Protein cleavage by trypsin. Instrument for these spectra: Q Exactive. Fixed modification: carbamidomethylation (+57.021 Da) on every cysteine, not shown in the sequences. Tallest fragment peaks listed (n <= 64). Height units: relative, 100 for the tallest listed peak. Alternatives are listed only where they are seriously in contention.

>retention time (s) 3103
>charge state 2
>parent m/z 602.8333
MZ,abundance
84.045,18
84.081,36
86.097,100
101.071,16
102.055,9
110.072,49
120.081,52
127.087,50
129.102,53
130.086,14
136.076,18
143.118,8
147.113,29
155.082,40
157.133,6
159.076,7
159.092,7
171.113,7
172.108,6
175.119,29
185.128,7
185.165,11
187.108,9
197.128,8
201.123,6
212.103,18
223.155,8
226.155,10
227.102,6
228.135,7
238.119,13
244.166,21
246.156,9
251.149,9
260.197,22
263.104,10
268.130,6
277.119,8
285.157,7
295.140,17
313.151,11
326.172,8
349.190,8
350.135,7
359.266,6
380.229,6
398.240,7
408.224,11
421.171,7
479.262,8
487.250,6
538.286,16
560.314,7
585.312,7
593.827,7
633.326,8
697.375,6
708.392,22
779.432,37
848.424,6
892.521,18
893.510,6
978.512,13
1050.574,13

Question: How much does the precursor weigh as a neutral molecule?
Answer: Using (m/z − 1.00728) × 2, the mass is 1203.652 Da.

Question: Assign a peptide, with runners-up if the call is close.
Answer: GPGTLAGEYVLK 0.99

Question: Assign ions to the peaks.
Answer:
84.045 → imm. E-H2O
84.081 → imm. K-NH3
86.097 → imm. L/I
102.055 → imm. E
127.087 → a2
129.102 → y1-H2O
130.086 → y1-NH3
136.076 → imm. Y
147.113 → y1
155.082 → b2
157.133 → int. LA-CO
159.076 → int. GT
185.128 → int. LA
212.103 → b3
260.197 → y2
285.157 → a4
295.140 → b4-H2O
313.151 → b4
350.135 → int. GEY
359.266 → y3
408.224 → b5-H2O
421.171 → int. AGEY
479.262 → b6-H2O
593.827 → precursor-H2O^2+
708.392 → y6
779.432 → y7
892.521 → y8
1050.574 → y10